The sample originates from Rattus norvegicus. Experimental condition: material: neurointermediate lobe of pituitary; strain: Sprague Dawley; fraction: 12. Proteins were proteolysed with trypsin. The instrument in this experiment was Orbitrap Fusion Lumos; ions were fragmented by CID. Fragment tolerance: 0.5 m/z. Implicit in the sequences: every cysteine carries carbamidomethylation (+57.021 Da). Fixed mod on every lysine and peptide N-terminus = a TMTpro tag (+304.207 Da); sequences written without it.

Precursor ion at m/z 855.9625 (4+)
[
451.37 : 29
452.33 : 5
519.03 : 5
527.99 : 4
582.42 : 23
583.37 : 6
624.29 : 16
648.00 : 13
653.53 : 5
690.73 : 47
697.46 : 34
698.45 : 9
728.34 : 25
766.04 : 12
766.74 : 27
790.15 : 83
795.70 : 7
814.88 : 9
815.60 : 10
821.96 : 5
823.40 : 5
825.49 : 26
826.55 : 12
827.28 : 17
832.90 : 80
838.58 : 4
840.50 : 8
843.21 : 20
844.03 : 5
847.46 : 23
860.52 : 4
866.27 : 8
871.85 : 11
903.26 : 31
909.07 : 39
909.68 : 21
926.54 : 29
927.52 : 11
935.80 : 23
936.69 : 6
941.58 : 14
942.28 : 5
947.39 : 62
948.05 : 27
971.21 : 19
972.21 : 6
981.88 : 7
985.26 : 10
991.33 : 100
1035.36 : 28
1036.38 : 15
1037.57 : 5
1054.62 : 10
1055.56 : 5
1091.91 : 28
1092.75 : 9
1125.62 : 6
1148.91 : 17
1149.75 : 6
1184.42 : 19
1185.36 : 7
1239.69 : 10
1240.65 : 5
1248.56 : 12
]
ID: LQEHLRPYATDLQAQINAQTQDMK [0.99]
PTMs: only the fixed ones
Elemental formula: C136[13C]14H244N38[15N]4O46S
Theoretical neutral mass: 3419.8117 Da
Mass error: +2.7 ppm
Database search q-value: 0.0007
From protein: Apolipoprotein A-IV (Apoa4, P02651)
Position in protein: 131-154
Organism: Rattus norvegicus
Order taken from the database: L1-L12
Peak assignments:
[
451.37 : 29 y1
452.33 : 5 y1 M+1
519.03 : 5 ?
527.99 : 4 y6²⁺
582.42 : 23 y2
583.37 : 6 y2 M+1
624.29 : 16 b13³⁺
648.00 : 13 b14³⁺
653.53 : 5 ?
690.73 : 47 b15³⁺
697.46 : 34 y3
698.45 : 9 y3 M+1
728.34 : 25 b16³⁺
766.04 : 12 ?
766.74 : 27 ?
790.15 : 83 b18³⁺
795.70 : 7 ?
814.88 : 9 ?
815.60 : 10 ?
821.96 : 5 ?
823.40 : 5 ?
825.49 : 26 y4
826.55 : 12 y4 M+1
827.28 : 17 ?
832.90 : 80 y19³⁺ or b19³⁺
838.58 : 4 ?
840.50 : 8 y12²⁺
843.21 : 20 ?
844.03 : 5 ?
847.46 : 23 ?
860.52 : 4 ?
866.27 : 8 ?
871.85 : 11 b12²⁺
903.26 : 31 ?
909.07 : 39 b21³⁺
909.68 : 21 ?
926.54 : 29 y5
927.52 : 11 y5 M+1
935.80 : 23 b13²⁺
936.69 : 6 ?
941.58 : 14 ?
942.28 : 5 ?
947.39 : 62 b22³⁺
948.05 : 27 ?
971.21 : 19 b14²⁺
972.21 : 6 ?
981.88 : 7 ?
985.26 : 10 ?
991.33 : 100 b23³⁺
1035.36 : 28 b15²⁺
1036.38 : 15 ?
1037.57 : 5 ?
1054.62 : 10 y6
1055.56 : 5 y6 M+1
1091.91 : 28 b16²⁺
1092.75 : 9 ?
1125.62 : 6 y7
1148.91 : 17 b17²⁺
1149.75 : 6 ?
1184.42 : 19 b18²⁺
1185.36 : 7 ?
1239.69 : 10 y8
1240.65 : 5 y8 M+1
1248.56 : 12 b19²⁺ or y19²⁺
]